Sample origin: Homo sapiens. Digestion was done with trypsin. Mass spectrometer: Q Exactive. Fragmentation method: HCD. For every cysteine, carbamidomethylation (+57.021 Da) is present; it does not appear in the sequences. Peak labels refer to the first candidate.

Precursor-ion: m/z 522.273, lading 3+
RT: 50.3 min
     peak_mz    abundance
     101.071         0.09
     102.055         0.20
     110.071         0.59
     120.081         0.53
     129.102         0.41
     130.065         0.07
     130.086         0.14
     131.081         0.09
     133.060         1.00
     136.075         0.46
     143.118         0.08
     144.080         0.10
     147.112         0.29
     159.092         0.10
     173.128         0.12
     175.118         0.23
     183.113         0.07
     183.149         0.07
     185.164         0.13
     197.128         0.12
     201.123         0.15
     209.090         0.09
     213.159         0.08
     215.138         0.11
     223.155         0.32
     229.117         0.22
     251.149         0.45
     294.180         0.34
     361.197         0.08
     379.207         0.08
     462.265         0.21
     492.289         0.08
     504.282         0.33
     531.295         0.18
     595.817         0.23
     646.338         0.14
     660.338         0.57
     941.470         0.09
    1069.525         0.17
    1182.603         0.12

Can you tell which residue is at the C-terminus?
N (asparagine).

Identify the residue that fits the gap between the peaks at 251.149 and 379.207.
That is a gap of 128.058, so it matches glutamine (Q) (residue mass 128.059).

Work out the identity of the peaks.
[(101.071, "imm(Q)"), (102.055, "imm(E)"), (110.071, "imm(H)"), (133.060, "y1"), (223.155, "a2"), (229.117, "y2-NH3"), (251.149, "b2"), (361.197, "b3-H2O"), (379.207, "b3"), (492.289, "b4"), (531.295, "b9²⁺"), (595.817, "b10²⁺"), (660.338, "b11²⁺")]

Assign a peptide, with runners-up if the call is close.
  HLQLAIRNDEELN (0.99)

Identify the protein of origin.
Histone H2A type 1-A (H2AC1, Q96QV6), residues 83 to 95 (shared; other genes: 11).